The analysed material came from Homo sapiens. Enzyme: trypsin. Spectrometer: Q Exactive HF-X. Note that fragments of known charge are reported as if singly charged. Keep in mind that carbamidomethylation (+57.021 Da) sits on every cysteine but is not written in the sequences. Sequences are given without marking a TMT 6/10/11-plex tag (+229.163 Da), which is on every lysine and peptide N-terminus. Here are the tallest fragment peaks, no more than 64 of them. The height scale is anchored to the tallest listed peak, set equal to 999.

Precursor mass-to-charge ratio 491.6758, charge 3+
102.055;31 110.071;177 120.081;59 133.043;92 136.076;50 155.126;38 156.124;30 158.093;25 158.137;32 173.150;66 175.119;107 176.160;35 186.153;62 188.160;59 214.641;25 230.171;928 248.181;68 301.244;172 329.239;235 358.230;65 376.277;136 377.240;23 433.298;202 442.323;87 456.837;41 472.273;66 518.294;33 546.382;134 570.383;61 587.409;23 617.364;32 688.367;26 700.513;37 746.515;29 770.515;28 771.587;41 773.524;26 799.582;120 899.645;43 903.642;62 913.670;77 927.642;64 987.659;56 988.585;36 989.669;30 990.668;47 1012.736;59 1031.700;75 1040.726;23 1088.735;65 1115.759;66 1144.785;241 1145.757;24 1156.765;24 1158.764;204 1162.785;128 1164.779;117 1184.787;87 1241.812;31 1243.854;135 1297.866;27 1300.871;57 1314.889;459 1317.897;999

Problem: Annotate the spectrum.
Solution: 376.277: y1 +K, 433.298: y2 +G, 546.382: y3 +L, 903.642: y4 +K, 1031.700: y5 +Q, 1144.785: y6 +L, 329.239: b1 +V, 442.323: b2 +L, 570.383: b3 +Q, 927.642: b4 +K, 1040.726: b5 +L, 301.244: a1, 899.645: a4, 1012.736: a5, 230.171: intact tag

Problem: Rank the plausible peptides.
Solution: VLQKLGK (confidence 0.85); alternatively VLQKIGK (confidence 0.10)

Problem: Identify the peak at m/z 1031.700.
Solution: The m/z 1031.700 peak is y5, meaning the last 5 residues (QKLGK), charge 1+.